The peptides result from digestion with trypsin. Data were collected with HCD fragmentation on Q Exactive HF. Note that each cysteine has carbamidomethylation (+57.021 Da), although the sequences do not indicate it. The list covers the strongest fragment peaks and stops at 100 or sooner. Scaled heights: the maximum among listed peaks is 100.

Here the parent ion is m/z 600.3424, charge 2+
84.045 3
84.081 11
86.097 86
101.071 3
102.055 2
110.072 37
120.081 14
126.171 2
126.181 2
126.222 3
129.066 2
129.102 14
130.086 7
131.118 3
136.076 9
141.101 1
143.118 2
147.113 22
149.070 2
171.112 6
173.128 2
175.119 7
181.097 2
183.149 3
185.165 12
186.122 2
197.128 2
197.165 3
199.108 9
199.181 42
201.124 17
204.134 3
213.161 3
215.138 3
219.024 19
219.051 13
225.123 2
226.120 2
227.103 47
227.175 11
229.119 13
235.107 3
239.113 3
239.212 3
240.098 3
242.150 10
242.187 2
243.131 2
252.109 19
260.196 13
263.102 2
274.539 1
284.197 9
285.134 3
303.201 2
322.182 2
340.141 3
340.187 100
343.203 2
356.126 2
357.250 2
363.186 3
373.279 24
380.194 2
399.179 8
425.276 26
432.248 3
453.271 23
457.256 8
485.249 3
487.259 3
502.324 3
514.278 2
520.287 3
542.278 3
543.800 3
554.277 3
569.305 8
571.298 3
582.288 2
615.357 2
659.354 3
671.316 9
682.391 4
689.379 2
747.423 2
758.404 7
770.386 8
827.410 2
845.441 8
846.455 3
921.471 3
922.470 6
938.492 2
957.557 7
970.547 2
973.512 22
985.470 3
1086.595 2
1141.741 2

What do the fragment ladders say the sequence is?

The precursor at m/z 600.3424 with charge 2+ has a neutral mass of 1198.670 Da.

y ladder as read from the C-terminus, with water plus a proton (19.018) as the base:
y1 147.113: +128.095 = K
y2 204.134: +57.021 = G
y3 303.201: +99.067 = V
y4 432.248: +129.047 = E
y5 569.305: +137.057 = H
y6 682.391: +113.086 = L/I
y? 973.512: +291.121 = tentatively Q + Y, order unknown
y? 1086.595: +113.083 = L/I
End of the y ladder to MH+: 113.08 = L/I

b ladder (N-terminus first), start = proton (1.007):
b2 227.175: +226.168 = tentatively L/I + L/I
b3 284.197: +57.022 = G

Given the precursor mass, the b ion at 284.197 and the y ion at 682.391 break bonds that are 234.10 apart: tentatively A + Y, or F + S, or H + P, order unknown

What the steps support is LLG(234.10 Da)LHEVGK; they leave the rest open. L stands for leucine or isoleucine, which have the same mass.

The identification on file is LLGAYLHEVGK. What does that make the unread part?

- AY: calculated 234.100, observed 234.10
Calculated mass 1198.671 Da; observed 1198.670 Da.

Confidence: 99%
Ions assigned:
147.113 y1
204.134 y2
303.201 y3
432.248 y4
569.305 y5
682.391 y6
973.512 y9
487.259 y9 2+
1086.595 y10
543.800 y10 2+
227.175 b2
284.197 b3
129.102 y1-H2O
130.086 y1-NH3
186.122 y2-H2O
199.181 a2
242.150 int. LGA
380.194 int. LHE
485.249 int. AYLH
84.045 E-H2O immonium
84.081 K-NH3 immonium
86.097 L/I immonium
102.055 E immonium
110.072 H immonium
136.076 Y immonium